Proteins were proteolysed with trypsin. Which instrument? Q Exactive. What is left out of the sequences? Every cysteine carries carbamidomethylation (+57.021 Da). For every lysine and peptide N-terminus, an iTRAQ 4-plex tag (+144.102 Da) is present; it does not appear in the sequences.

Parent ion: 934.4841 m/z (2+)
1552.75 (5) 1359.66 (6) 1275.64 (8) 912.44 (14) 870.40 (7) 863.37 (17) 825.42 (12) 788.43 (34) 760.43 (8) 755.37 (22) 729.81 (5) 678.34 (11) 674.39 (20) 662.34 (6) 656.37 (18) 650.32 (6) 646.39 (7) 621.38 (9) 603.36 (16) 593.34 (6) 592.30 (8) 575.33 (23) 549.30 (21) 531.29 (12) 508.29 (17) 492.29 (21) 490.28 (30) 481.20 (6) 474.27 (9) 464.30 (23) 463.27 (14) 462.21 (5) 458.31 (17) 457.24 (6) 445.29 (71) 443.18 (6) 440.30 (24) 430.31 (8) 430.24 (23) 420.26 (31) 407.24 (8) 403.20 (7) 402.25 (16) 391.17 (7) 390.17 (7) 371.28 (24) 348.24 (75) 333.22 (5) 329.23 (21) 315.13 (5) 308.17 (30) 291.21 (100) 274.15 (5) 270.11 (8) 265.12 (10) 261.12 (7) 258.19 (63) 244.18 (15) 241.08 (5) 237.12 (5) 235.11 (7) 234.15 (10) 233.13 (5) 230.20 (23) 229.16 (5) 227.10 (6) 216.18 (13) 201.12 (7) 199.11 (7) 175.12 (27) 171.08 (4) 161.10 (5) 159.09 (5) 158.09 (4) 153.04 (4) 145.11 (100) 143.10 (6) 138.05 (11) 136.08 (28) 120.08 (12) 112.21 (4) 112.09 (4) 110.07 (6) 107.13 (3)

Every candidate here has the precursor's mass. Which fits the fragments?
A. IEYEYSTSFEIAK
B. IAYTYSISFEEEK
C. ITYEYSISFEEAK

B, sequence IAYTYSISFEEEK. How many b and y ions match? 2 for A, 11 for B and 3 for C.

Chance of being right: 99%
Labelled peaks: 120.08 (Imm-F), 136.08 (Imm-Y), 145.11 (cleaved tag), 230.20 (a1), 258.19 (b1), 291.21 (y1), 329.23 (b2), 402.25 (y2-H2O), 420.26 (y2), 464.30 (a3), 492.29 (b3), 531.29 (y3-H2O), 549.30 (y3), 575.33 (b4-H2O), 593.34 (b4), 678.34 (y4), 825.42 (y5), 912.44 (y6), 1275.64 (y9)